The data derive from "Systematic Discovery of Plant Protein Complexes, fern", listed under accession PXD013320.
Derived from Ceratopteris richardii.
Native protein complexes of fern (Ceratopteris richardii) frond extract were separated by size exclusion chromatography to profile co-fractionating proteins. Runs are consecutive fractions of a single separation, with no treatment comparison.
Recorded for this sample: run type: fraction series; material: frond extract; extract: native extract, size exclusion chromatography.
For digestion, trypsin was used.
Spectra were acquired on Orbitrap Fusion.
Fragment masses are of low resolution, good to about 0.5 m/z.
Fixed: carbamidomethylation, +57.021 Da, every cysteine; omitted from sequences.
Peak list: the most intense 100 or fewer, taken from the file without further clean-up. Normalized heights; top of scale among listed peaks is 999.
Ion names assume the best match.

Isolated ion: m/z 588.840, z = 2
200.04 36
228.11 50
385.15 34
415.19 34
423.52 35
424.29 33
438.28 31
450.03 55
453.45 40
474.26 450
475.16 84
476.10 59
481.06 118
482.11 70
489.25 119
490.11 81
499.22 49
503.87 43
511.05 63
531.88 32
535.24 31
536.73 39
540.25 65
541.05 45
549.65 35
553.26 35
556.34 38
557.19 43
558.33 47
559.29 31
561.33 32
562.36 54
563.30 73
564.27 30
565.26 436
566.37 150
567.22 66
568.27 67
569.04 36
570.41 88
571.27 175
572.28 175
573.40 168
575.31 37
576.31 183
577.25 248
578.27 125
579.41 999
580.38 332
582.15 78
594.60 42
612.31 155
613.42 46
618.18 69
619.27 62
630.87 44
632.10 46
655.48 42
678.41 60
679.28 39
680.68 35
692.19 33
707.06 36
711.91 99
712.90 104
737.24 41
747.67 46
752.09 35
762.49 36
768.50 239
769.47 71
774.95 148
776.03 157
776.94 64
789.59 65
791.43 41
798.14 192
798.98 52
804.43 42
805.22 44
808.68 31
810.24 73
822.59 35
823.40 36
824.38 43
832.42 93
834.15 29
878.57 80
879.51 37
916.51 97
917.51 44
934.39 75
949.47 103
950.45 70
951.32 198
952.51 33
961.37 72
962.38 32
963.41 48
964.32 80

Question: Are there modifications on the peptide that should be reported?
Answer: No modification to report.

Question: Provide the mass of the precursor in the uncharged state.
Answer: Computed: 1175.665 Da. Method: (m/z − 1.00728) × 2.

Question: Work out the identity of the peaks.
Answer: 200.04 is a2; 228.11 is b2; 499.22 is b5; 565.26 is y5; 566.37 is y5 M+1; 579.41 is p-18^2+; 612.31 is b6; 613.42 is b6 M+1; 678.41 is y6; 791.43 is y7; 949.47 is y9; 950.45 is y9 M+1

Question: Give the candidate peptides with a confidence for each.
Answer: NIASLIPPHSK
How sure: firm, 98%
Alternative assignments: -

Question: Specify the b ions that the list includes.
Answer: b2, b5 and b6.

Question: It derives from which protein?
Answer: Carbonic anhydrase (KP509_08G069000, A0A8T2UE90), residues 88 to 98.

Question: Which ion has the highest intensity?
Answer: m/z 579.41 is assigned as p-18^2+, that is, the whole peptide after loss of water.